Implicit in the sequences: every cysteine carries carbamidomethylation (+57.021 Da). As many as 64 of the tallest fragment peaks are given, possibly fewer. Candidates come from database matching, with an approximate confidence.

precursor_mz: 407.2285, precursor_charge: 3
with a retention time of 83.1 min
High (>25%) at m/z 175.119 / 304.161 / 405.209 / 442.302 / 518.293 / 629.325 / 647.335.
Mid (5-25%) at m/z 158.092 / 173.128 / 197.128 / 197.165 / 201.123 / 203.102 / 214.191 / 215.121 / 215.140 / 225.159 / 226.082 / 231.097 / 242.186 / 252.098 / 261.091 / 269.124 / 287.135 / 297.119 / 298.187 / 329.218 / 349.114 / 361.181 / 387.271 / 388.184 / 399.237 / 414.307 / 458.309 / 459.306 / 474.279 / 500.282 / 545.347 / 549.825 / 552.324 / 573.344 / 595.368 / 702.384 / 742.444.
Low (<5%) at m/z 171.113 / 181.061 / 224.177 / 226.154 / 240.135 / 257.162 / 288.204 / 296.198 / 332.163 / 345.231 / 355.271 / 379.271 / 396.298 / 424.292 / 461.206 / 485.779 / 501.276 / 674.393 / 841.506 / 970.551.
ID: KLSLMELTER [firm]
Mods: none
Calculated mass: 1218.6642 Da
Bonds covered: 8 of 9
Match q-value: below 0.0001
Protein: GcrA cell cycle regulator (SPO0956, Q5LUU6)
Residues: 142-151
Neutral mass: 1218.664 Da
Assigned peaks: y1-NH3 at 158.092; int LS-CO at 173.128; y1 at 175.119; int LT-H2O at 197.128; int LS at 201.123; int TE-CO at 203.102; a2 at 214.191; int LT at 215.140; b2-H2O at 224.177; b2-NH3 at 225.159; int TE at 231.097; b2 at 242.186; int ME at 261.091; y2-NH3 at 287.135; y2 at 304.161; b3 at 329.218; int SLM at 332.163; y3-NH3 at 388.184; b7-H2O^2 at 399.237; y3 at 405.209; a4 at 414.307; b4-H2O at 424.292; b4 at 442.302; int SLME at 461.206; y4-H2O at 500.282; y4 at 518.293; a5 at 545.347; b5 at 573.344; y5-H2O at 629.325; y5 at 647.335; a6 at 674.393; b6 at 702.384

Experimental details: Organisms in this study: Alteromonas macleodii and Ruegeria pomeroyi DSS-3. Conditions of this sample: strain: DSS-3; material: cells; medium: glucose + acetate. The proteins had been digested by trypsin. Spectra from Orbitrap Fusion.